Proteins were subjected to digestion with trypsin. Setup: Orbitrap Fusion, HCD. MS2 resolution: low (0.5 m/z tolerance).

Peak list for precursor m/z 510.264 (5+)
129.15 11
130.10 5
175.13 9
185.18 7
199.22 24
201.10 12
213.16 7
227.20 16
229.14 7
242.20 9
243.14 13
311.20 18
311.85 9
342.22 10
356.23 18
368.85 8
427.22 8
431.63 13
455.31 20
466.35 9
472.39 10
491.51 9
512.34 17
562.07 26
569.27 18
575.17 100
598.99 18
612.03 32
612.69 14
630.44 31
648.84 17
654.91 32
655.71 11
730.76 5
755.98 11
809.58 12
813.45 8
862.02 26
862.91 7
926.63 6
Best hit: no peptide assigned
Observed mass: 2546.284 Da